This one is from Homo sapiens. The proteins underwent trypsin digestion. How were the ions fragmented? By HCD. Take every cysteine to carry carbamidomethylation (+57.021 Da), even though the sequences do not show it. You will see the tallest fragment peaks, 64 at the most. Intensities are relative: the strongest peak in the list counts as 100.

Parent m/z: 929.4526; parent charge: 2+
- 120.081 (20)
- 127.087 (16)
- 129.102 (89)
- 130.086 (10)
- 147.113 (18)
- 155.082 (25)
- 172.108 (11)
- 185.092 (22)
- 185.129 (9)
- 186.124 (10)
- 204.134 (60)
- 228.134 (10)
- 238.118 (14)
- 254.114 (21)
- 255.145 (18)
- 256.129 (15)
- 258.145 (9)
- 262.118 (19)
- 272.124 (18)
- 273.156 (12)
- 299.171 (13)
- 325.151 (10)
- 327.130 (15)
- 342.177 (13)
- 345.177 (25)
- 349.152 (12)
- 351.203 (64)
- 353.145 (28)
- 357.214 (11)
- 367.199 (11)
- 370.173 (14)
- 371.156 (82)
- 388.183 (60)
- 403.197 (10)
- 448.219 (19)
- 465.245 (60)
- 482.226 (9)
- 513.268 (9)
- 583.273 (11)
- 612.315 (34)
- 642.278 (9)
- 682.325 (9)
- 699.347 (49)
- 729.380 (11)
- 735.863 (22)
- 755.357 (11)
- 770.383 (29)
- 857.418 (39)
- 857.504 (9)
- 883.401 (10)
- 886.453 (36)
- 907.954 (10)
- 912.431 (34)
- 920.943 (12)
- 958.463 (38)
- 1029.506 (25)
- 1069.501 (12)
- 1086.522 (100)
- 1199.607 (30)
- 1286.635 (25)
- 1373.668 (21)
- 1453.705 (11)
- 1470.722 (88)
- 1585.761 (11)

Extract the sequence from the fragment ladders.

The neutral mass of the precursor (m/z 929.4526, 2+) is 1856.891 Da.

From the C-terminus, the y series, with water plus one proton (19.018) as its origin:
y1 147.113: +128.095 = K
y2 204.134: +57.021 = G
y3 351.203: +147.069 = F
y4 465.245: +114.042 = N
y5 612.315: +147.070 = F
y6 699.347: +87.032 = S
y7 770.383: +71.036 = A
y8 857.418: +87.035 = S
y9 958.463: +101.045 = T
y10 1029.506: +71.043 = A
y11 1086.522: +57.016 = G
y12 1199.607: +113.085 = L/I
y13 1286.635: +87.028 = S
y14 1373.668: +87.033 = S
y15 1470.722: +97.054 = P
y16 1585.761: +115.039 = D
What remains between the final y ion and the whole peptide (MH+)? 272.14 = a stretch that the mass alone does not identify

b series | from N-terminus | start H+ (1.007):
b1 172.108: +171.101 = K with the terminal +43.01
b2 273.156: +101.048 = T
b3 388.183: +115.027 = D

The peptide that matches is [Carbamyl]-KTDPSSLGATSASFNFGK, with a calculated mass of 1856.890 Da. Note that the steps do not separate L from I.

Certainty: 0.99
Labelled peaks:
120.081 → immonium F
129.102 → y1-H2O+
130.086 → y1-NH3+
147.113 → y1+
172.108 → b1+
185.092 → int(PS)
186.124 → y2-H2O+
204.134 → y2+
254.114 → int(PSS-H2O)
255.145 → b2-H2O+
256.129 → b2-NH3+
258.145 → int(SLG)
262.118 → int(FN)
272.124 → int(PSS)
273.156 → b2+
345.177 → int(SSLG)
349.152 → int(SFN)
351.203 → y3+
370.173 → b3-H2O+
371.156 → b3-NH3+
388.183 → b3+
448.219 → y4-NH3+
465.245 → y4+
513.268 → int(PSSLGA)
612.315 → y5+
642.278 → b6-NH3+
682.325 → y6-NH3+
699.347 → y6+
735.863 → y15++
755.357 → b7-NH3+
770.383 → y7+
857.418 → y8+
920.943 → prec-NH3++
958.463 → y9+
1029.506 → y10+
1069.501 → y11-NH3+
1086.522 → y11+
1199.607 → y12+
1286.635 → y13+
1373.668 → y14+
1453.705 → y15-NH3+
1470.722 → y15+
1585.761 → y16+